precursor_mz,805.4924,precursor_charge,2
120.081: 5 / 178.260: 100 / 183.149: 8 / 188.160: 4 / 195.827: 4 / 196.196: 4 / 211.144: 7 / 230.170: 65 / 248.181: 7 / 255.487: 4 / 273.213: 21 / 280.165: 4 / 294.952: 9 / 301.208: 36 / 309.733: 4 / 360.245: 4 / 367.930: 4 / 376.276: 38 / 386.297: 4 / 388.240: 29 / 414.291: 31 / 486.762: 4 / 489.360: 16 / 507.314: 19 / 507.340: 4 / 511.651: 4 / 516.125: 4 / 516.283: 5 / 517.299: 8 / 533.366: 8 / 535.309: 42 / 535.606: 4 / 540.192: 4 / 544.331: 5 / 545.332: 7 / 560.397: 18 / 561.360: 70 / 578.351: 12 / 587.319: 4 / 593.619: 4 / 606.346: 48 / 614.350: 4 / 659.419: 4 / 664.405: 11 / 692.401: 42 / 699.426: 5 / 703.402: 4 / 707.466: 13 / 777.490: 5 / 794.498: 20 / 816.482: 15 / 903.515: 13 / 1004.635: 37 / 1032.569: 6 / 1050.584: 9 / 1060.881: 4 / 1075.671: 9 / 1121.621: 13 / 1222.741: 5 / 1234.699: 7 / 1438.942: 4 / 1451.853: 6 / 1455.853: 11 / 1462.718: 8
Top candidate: [TMT6plex]-ASFAPISFAIK[TMT6plex]
Confidence in the match: 99%
Mods: a TMT 6/10/11-plex tag on the N-terminus and a TMT 6/10/11-plex tag on K11; Chemical formula: C72[13C]8H126N14[15N]2O18; Calculated monoisotopic mass: 1608.9645 Da; Intensity explained: 57%; Bond coverage: 10 of 10; Measured neutral mass: 1608.970 Da; Order not shown by the fragments: none
Ions assigned:
m/z 120.08: imm(F)
m/z 183.15: internal PI-CO
m/z 211.14: internal PI
m/z 230.17: whole tag
m/z 273.21: a1
m/z 301.21: b1
m/z 360.25: a2
m/z 376.28: y1
m/z 388.24: b2
m/z 489.36: y2
m/z 507.31: a3
m/z 516.28: internal PISFA
m/z 517.30: b3-H2O
m/z 535.31: b3
m/z 560.40: y3
m/z 578.35: a4
m/z 606.35: b4
m/z 703.40: b5
m/z 707.47: y4
m/z 794.50: y5
m/z 816.48: b6
m/z 903.52: b7
m/z 1004.64: y7
m/z 1032.57: b8-H2O
m/z 1050.58: b8
m/z 1075.67: y8
m/z 1121.62: b9
m/z 1222.74: y9
m/z 1234.70: b10

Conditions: The sample material stems from Cricetulus griseus. The study compares the proteomes of antibody-producing Chinese hamster lung (CHL-YN) cells, antibody-producing CHO-K1 cells and Chinese hamster lung tissue. The aim is to find which features of the fast-growing CHL-YN host come from the tissue and which are unique to the cell line. Biological triplicates of each group were TMT10plex-labelled, pooled and fractionated into 24 fractions, so each run holds all groups. Recorded for this sample: tmt channels: CHO-K1-IgG cells, CHL-YN-IgG cells, lung tissue (triplicates); fraction: 23. Protease used: trypsin. The peptide ions were fragmented by HCD; the mass spectrometer was Orbitrap Fusion Lumos.